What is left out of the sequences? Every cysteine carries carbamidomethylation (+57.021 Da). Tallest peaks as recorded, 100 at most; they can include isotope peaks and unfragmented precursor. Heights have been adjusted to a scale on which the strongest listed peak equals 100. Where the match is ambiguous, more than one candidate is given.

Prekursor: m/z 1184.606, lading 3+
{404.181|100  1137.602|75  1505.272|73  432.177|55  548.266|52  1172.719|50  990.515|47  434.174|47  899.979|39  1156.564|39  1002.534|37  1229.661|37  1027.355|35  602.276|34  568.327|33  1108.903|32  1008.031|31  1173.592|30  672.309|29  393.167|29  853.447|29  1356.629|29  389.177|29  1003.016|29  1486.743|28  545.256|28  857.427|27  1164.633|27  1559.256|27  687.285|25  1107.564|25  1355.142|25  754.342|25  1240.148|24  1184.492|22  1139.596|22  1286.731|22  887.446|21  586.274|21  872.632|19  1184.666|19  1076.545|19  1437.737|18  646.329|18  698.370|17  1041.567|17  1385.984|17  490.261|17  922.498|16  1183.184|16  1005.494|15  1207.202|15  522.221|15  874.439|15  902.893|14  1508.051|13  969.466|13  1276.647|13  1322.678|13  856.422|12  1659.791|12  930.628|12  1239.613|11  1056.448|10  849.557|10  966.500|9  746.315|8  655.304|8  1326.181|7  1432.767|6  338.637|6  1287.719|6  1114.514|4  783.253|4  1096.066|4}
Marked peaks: 698.370 [y6]; 856.422 [y8 +GT]; 1137.602 [y11 +PAI]; 1003.016 [y20(2+)]; 432.177 [b3 +(+42.01)-M(+15.99)EL]; 545.256 [b4 +L]; 602.276 [b5 +G]; 404.181 [a3]
Sequence: (+42.01)-M(+15.99)ELLGSTLTATYAHPPPASASFLPAIGTITSSYK (0.60); alternatively none of these (0.40)
Neutral mass: 3550.796 Da

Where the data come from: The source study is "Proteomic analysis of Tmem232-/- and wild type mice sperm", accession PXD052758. The sample material stems from Mus musculus. Recorded for this sample: material: sperm from caudal epididymis; time: 8 weeks old; multiplexed genotypes: Tmem232 knockout and wild type. Enzyme used for proteolysis: trypsin. Recorded on timsTOF Pro. Peaks come from MaxQuant's processed lists, in which most multiply charged fragments are given as 1+.